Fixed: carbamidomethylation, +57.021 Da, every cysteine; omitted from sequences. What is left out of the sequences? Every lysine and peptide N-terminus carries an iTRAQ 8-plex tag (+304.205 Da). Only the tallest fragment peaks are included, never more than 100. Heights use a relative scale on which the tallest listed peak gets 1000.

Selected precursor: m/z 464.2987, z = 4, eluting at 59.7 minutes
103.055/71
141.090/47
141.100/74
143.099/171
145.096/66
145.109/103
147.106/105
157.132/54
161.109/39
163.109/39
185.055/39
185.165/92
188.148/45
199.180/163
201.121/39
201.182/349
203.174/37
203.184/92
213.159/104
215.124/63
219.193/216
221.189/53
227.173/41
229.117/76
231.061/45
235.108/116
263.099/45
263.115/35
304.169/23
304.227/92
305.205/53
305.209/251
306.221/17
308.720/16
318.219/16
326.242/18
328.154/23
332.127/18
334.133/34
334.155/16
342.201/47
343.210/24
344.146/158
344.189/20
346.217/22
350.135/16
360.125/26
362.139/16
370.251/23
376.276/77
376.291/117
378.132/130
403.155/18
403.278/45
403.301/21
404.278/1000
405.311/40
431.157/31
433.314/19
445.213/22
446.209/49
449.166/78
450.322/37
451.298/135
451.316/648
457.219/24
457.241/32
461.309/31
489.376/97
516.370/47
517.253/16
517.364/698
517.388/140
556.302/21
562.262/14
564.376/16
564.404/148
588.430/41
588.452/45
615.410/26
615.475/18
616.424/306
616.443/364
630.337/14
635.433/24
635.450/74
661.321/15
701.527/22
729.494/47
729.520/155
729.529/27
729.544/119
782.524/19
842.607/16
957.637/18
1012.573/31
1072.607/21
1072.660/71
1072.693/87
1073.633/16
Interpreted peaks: {"y1 +K": 451.316, "y2 +I": 564.404, "y3 +A": 635.433, "y3^2": 318.219, "y6 +DDF": 1012.573, "b1 +V": 404.278, "b2 +L": 517.364, "b3 +V": 616.443, "b4 +L": 729.520, "b5 +L": 842.607, "b6 +D": 957.637, "b7 +D": 1072.660, "a1": 376.291, "a2": 489.376, "a3": 588.430, "a4": 701.527, "internal LVL": 326.242, "internal LLD": 342.201, "internal LDD": 344.146, "internal DDF": 378.132, "internal DDFA": 449.166}
Rank 1: VLVLLDDFAIK (0.99)
Elemental formula: C74[13C]14H148N18[15N]2O22; Precursor error: +9.1 ppm; Matched intensity: 45%; Bond coverage: 10 of 10; Organism: Arachis hypogaea; Precursor neutral mass: 1853.166 Da; Residues the ladder does not order: none

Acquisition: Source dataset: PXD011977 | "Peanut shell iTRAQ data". Sample from Arachis hypogaea. The digesting enzyme was trypsin. Mass spectrometer: TripleTOF 5600.